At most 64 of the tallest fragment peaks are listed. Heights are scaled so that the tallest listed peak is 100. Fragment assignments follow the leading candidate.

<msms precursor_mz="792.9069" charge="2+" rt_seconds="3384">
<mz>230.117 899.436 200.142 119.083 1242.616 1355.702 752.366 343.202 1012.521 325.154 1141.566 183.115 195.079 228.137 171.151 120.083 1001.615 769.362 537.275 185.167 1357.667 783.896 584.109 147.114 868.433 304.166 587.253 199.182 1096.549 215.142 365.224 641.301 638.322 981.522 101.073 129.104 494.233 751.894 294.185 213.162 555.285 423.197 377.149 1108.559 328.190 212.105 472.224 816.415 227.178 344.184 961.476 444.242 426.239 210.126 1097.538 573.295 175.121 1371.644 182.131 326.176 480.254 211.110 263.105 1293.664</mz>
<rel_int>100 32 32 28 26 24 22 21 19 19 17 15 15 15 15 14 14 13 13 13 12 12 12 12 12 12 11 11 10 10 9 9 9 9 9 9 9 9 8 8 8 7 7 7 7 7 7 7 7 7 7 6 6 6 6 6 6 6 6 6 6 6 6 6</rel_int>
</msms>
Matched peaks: 147.114: y1, 423.197: y3, 494.233: y4, 641.301: y5, 769.362: y6, 868.433: y7, 981.522: y8, 1096.549: y9, 1357.667: y11, 228.137: b2, 129.104: y1-H2O, 1293.664: y11-CH4SO, 210.126: b2-H2O, 211.110: b2-NH3, 325.154: b3-NH3, 472.224: b4-NH3, 587.253: b5-NH3, 101.073: a1, 200.142: a2, 783.896: p-H2O^2, 328.190: DLV internal, 377.149: NFD internal, 120.083: immonium F
Proposed peptide: QVNFDLVQFAM[Oxidation]EK (90%)
Modifications: oxidation on M11
Chemical formula: C71H109N17O22S
Error: +21.4 ppm
Bonds covered: 9 of 12
Precursor neutral mass: 1583.799 Da
Order taken from the database: Q1-V2, N3-F4, M11-E12

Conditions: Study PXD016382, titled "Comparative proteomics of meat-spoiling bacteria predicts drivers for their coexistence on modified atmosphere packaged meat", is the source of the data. Conditions of this sample: material: bacterial cells; medium: meat simulation medium; time: exponential growth phase. Protein digestion was performed with trypsin. Spectra from Q Exactive HF-X, fragmentation method HCD.